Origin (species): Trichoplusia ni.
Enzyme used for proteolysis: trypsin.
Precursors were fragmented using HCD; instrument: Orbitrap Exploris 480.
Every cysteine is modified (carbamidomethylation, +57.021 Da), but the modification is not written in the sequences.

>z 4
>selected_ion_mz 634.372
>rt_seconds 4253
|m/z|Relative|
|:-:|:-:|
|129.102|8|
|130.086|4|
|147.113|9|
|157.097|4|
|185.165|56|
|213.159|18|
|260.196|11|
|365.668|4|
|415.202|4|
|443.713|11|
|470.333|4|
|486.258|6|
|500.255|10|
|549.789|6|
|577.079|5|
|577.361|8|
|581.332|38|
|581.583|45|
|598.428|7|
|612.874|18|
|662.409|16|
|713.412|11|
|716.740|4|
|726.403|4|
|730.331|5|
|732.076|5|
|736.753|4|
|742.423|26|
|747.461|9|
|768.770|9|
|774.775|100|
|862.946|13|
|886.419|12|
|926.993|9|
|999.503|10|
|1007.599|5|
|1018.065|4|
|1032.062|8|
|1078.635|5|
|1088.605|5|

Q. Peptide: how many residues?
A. Residue count: 25.

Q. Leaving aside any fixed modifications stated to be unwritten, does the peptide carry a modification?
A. No reportable modification.

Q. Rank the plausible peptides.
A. VLPSSNRGMVGIVAGGGRIDKPILK (confident, 99%)

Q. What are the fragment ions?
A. 129.102 is y1-H2O+; 130.086 is y1-NH3+; 147.113 is y1+; 157.097 is internal-VG; 185.165 is a2+; 213.159 is b2+; 260.196 is y2+; 415.202 is internal-SNRG; 470.333 is y4+; 549.789 is b11++; 577.361 is y11++; 581.332 is y23++++; 581.583 is y23++++ isotope; 598.428 is y5+; 612.874 is y12++; 662.409 is y13++; 713.412 is y21+++; 742.423 is y22+++; 747.461 is y15++; 774.775 is y23+++